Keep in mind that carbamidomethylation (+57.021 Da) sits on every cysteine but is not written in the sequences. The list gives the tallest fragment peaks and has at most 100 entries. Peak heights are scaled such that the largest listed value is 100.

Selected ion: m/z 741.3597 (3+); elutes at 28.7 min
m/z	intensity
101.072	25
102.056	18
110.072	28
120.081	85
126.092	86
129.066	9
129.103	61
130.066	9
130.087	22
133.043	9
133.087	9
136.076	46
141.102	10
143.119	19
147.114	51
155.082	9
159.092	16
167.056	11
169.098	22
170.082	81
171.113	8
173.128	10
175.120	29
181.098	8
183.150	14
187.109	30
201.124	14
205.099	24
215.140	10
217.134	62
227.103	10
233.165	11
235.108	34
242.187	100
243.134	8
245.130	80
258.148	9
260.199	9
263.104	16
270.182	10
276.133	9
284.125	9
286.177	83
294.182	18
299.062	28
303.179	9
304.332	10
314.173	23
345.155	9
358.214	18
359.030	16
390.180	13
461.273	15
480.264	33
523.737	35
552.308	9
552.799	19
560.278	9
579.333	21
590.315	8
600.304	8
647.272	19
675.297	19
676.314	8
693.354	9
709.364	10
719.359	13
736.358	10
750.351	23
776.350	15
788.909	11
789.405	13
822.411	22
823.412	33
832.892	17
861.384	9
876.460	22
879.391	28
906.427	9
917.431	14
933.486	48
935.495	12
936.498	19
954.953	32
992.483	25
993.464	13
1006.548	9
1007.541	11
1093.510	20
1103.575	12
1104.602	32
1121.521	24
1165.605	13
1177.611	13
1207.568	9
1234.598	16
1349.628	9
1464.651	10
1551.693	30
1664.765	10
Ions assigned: 147.114 [y1 +K]; 461.273 [y4 +GKE]; 590.315 [y5 +E]; 750.351 [y6 +C]; 879.391 [y7 +E]; 992.483 [y8 +I]; 1121.521 [y9 +E]; 1234.598 [y10 +L]; 1349.628 [y11 +D]; 1464.651 [y12 +D]; 1551.693 [y13 +S]; 776.350 [y13²⁺]; 1664.765 [y14 +I]; 832.892 [y14²⁺]; 906.427 [y15²⁺ +F]; 954.953 [y16²⁺ +P]; 314.173 [b2 +K[+86.0004]V]; 129.103 [y1-H2O]; 130.087 [y1-NH3]; 258.148 [y2-H2O]; 130.066 [y2-NH3²⁺]; 861.384 [y7-H2O]; 187.109 [a1]; 286.177 [a2]; 358.214 [internal PFI]; 560.278 [internal PFISD]; 675.297 [internal PFISDD]; 102.056 [imm(E)]; 120.081 [imm(F)]; 133.043 [imm(C(cam))]
Putative IDs:
  K[+86.0004]VPFISDDLEIECEGKEK: tentative, 50%
  K[+86.0004]VPFLSDDLEIECEGKEK: tentative, 50%

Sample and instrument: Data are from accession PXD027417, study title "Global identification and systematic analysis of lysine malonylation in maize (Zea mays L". Species sampled: Zea mays. Experimental condition: strain: Qingnong-11; material: young leaves; time: four-leaf stage; setting: greenhouse, 25 °C; extract: anti-malonyllysine antibody enrichment of tryptic peptides. The peptides result from digestion with trypsin. Note that the data were acquired on Q Exactive Plus with HCD fragmentation.